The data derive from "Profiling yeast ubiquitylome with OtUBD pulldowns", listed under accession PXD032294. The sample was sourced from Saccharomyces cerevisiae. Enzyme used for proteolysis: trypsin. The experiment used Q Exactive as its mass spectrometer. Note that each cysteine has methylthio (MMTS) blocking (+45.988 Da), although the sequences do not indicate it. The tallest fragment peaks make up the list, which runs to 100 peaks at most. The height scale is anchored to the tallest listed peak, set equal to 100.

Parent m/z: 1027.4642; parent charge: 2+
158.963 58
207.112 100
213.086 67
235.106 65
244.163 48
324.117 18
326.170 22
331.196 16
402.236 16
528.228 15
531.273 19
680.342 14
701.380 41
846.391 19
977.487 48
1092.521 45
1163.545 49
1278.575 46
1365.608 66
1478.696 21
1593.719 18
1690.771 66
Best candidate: AYEPDLSDADFEGIEASPK 99%
Mods: none
Theoretical neutral mass: 2052.9164 Da
Backbone bonds with an ion: 14 of 18
Protein: Nucleoporin NUP145 (NUP145, P49687)
Residues: 673-691
Protein's organism: Saccharomyces cerevisiae
Stretches of unproven order: A1-Y2, F11-E12, G13-I14, P18-K19
Annotation:
  244.163 y2 +PK
  331.196 y3 +S
  402.236 y4 +A
  531.273 y5 +E
  701.380 y7 +GI
  977.487 y9 +FE
  1092.521 y10 +D
  1163.545 y11 +A
  1278.575 y12 +D
  1365.608 y13 +S
  1478.696 y14 +L
  1593.719 y15 +D
  1690.771 y16 +P
  235.106 b2 +AY
  207.112 a2
  213.086 int. PD
  326.170 int. PDL
  528.228 int. PDLSD